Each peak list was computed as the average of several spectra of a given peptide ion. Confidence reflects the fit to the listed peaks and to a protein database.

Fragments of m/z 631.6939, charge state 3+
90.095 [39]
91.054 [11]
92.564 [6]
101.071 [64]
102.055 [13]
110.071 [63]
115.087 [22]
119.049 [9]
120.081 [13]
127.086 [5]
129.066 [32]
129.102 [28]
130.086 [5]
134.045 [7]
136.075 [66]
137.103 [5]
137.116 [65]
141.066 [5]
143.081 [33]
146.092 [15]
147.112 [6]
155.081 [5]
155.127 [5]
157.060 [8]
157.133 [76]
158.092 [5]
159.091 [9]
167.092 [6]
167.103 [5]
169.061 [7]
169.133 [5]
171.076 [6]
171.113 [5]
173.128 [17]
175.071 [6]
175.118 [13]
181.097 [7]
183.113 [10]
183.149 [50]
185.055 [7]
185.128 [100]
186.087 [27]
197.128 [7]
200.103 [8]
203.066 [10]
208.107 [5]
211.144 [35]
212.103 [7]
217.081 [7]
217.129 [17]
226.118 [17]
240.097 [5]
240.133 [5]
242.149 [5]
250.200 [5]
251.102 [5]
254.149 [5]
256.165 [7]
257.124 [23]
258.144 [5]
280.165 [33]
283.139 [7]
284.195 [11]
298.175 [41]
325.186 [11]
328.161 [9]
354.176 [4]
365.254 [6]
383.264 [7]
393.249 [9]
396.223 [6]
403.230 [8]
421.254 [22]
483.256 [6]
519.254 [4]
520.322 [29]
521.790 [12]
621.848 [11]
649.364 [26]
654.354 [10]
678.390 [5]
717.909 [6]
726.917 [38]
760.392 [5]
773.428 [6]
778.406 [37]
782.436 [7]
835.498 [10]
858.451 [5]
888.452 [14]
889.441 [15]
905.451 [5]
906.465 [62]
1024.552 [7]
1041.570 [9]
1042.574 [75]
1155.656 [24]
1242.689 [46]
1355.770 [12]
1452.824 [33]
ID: IAAGQPLSIK[+8.0142]QEEVHVR[+10.0083]
Probability: 99%
PTMs: a heavy SILAC label on K10 and a heavy SILAC label on R17 | Bond coverage: 13 of 16
Peak assignments: 284.20 y2, 421.25 y3, 520.32 y4, 649.36 y5, 325.19 y5++, 778.41 y6, 906.47 y7, 1042.57 y8, 521.79 y8++, 1155.66 y9, 1242.69 y10, 621.85 y10++, 1355.77 y11, 678.39 y11++, 1452.82 y12, 726.92 y12++, 185.13 b2, 256.17 b3, 760.39 y6-H2O, 888.45 y7-H2O, 889.44 y7-NH3, 717.91 y12-H2O++, 782.44 y13-NH3++, 157.13 a2, 115.09 internal AA-CO, 129.07 internal AG, 143.08 internal AA, 158.09 internal GQ-CO, 183.15 internal PL-CO, 186.09 internal GQ, 200.10 internal AAG, 211.14 internal PL, 226.12 internal QP, 250.20 internal IK[+8.0142], 257.12 internal AGQ, 280.17 internal PLS-H2O, 283.14 internal GQP, 298.18 internal PLS, 328.16 internal AAGQ, 354.18 internal AGQP, 396.22 internal GQPL, 101.07 imm. Q, 102.06 imm. E, 110.07 imm. H

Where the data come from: The biological source of the sample is Escherichia coli. The data were collected using HCD fragmentation.